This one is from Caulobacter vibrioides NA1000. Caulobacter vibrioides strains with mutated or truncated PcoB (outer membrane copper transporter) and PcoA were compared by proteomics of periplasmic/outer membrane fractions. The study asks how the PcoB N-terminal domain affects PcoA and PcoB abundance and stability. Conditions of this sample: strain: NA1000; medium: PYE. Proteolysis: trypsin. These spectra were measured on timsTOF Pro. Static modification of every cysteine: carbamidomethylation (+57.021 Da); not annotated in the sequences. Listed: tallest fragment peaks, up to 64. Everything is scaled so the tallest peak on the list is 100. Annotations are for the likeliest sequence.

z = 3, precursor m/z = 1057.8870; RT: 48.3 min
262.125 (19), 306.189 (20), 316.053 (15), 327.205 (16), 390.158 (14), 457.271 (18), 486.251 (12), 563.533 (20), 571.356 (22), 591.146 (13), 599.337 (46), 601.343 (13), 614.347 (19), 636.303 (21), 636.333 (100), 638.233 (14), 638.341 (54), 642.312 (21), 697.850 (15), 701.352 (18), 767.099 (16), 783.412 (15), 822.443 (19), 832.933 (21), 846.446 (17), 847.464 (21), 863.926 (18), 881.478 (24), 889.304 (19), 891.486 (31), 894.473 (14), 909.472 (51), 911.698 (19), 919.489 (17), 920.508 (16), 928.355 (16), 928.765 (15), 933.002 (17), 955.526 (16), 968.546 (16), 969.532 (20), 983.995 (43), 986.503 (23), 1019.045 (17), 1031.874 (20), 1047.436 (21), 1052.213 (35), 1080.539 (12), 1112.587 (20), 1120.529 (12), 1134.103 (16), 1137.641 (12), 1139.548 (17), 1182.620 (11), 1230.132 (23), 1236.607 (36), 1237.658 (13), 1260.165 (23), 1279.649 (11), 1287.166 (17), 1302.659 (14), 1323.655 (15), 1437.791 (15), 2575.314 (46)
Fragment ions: 327.205: GAVV internal; 457.271: b4; 599.337: b6; 636.333: y6; 783.412: b8; 822.443: y8; 909.472: y9; 919.489: b10-H2O; 1052.213: prec-NH3+++; 1080.539: y11; 1120.529: y12-NH3; 1230.132: y27-NH3++; 1236.607: y13; 1287.166: y28++
Hits:
  TLLEAAPSPGAVVNTSSIAGVVGNGSSVPYAASK: 60%